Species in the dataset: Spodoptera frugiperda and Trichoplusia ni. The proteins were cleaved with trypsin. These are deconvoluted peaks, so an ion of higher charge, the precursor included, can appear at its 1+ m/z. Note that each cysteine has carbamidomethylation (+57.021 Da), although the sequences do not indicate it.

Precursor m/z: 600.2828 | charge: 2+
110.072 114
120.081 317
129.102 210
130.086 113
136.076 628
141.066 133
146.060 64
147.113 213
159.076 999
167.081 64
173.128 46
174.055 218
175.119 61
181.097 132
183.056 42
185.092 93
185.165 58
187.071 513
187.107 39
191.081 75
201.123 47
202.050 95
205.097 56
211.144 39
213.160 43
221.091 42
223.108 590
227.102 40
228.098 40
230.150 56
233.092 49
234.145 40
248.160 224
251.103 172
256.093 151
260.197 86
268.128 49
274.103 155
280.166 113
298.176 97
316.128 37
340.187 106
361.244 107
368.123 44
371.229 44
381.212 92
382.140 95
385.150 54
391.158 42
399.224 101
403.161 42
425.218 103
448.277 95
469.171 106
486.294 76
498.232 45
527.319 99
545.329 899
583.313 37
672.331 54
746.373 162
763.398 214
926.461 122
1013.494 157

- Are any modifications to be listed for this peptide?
  Yes. The peptide carries the following: dioxidation on W5.

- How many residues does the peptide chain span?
  10 residues long.

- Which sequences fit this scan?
  DASYW(diox)PSLTK
Confidence: 90%

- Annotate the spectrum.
  129.102 is y1-H2O, 130.086 is y1-NH3, 136.076 is imm. Y, 147.113 is y1, 159.076 is a2, 167.081 is internal-PS-H2O, 173.128 is internal-SL-CO, 185.092 is internal-PS, 187.071 is b2, 201.123 is internal-SL, 223.108 is internal-SY-CO, 230.150 is y2-H2O, 233.092 is internal-SY-H2O, 248.160 is y2, 251.103 is internal-SY, 256.093 is b3-H2O, 274.103 is b3, 280.166 is internal-PSL-H2O, 298.176 is internal-PSL, 316.128 is internal-W(diox)P, 361.244 is y3, 382.140 is internal-YW(diox), 385.150 is internal-W(diox)PS-H2O, 399.224 is internal-PSLT, 403.161 is internal-W(diox)PS, 448.277 is y4, 469.171 is internal-SYW(diox), 527.319 is y5-H2O, 545.329 is y5, 746.373 is y6-NH3, 763.398 is y6, 926.461 is y7, 1013.494 is y8

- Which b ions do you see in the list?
  b2 and b3.